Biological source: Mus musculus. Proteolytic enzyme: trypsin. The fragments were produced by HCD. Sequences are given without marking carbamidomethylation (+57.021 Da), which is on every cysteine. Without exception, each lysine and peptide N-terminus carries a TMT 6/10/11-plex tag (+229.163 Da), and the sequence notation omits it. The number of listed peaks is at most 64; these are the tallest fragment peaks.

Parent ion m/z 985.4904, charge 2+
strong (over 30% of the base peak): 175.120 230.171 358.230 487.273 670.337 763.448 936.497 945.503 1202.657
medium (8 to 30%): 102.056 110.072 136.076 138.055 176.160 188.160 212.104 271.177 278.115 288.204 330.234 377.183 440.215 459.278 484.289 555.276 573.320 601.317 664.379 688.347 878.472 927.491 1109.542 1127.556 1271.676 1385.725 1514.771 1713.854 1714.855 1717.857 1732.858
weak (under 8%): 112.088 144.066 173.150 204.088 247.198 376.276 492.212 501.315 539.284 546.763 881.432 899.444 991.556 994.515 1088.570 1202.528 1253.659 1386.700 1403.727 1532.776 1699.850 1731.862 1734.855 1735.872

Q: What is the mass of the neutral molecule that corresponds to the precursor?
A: First m/z − 1.00728, then × 2: 1968.966 Da.

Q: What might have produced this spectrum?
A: QENS(+79.97)PNLDVYNVIR
Estimated confidence: very high, 99%

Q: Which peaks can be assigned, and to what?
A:
- imm(E), 102.056
- imm(R-17), 112.088
- imm(Y), 136.076
- y1, 175.120
- internal-PN, 212.104
- tag ion, 230.171
- y2-17, 271.177
- internal-YN, 278.115
- y2, 288.204
- a1, 330.234
- b1, 358.230
- internal-VYN, 377.183
- internal-PNLD, 440.215
- a2, 459.278
- y4-17, 484.289
- b2, 487.273
- internal-DVYN, 492.212
- y4, 501.315
- internal-PNLDV, 539.284
- a3, 573.320
- b3, 601.317
- y5, 664.379
- b4-98, 670.337
- y6, 763.448
- y7, 878.472
- b6-98, 881.432
- p-98^2+, 936.497
- y8, 991.556
- b7-98, 994.515
- y9-17, 1088.570
- b8-98, 1109.542
- y10, 1202.657
- y11-98, 1271.676
- y12-98, 1385.725
- y13-98, 1514.771

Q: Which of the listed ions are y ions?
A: y1, y2, y4, y5, y6, y7, y8 and y10.